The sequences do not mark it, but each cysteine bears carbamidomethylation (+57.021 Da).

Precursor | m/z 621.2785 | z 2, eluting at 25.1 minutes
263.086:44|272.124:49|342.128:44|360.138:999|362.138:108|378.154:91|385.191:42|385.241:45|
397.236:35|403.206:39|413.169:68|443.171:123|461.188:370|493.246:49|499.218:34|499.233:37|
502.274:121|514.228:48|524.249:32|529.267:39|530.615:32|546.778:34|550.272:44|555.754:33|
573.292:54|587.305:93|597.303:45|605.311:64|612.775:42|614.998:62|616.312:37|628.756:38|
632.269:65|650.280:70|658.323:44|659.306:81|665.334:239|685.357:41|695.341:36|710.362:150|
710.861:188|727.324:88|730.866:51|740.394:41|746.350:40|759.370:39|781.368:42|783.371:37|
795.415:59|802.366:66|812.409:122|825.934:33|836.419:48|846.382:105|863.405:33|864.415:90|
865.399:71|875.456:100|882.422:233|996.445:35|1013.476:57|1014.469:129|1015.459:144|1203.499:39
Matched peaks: y2 +DE at 263.086, y3 +P at 360.138, y4 +T at 461.188, y8 at 863.405, b7 at 781.368, b8 +T at 882.422, y3-18 at 342.128, y4-18 at 443.171, b3-17 at 362.138, b6-18 at 650.280, b8-18 at 864.415, b8-17 at 865.399, p-17^2+ at 612.775
Match: NYTTSTLTPDE, probability 0.75

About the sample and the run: The sample comes from Caulobacter vibrioides NA1000. Cleaved with trypsin. MS used: timsTOF Pro.